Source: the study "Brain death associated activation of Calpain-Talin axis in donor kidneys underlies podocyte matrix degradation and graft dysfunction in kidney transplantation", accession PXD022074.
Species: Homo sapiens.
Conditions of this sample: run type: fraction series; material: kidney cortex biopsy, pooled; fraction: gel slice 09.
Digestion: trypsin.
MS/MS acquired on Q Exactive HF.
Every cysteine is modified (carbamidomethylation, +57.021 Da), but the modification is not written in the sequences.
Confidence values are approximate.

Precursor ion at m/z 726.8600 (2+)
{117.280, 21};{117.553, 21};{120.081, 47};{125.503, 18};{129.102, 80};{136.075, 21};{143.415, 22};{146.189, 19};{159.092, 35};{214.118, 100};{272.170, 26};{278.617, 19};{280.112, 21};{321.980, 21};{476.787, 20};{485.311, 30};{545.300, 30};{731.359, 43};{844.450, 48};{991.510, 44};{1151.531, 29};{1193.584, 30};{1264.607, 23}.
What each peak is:
272.170 → y2
545.300 → y5
731.359 → y7
844.450 → y8
991.510 → y9
1151.531 → y10
1264.607 → y11
120.081 → imm F
Candidates:
  STLCFLADSVSPR, probability 0.99
Modifications: only the fixed ones | Chemical formula: C62H101N17O21S | Matched intensity: 38% | Cleavages seen: 7 of 12 | Organism: Homo sapiens | Measured neutral mass: 1451.705 Da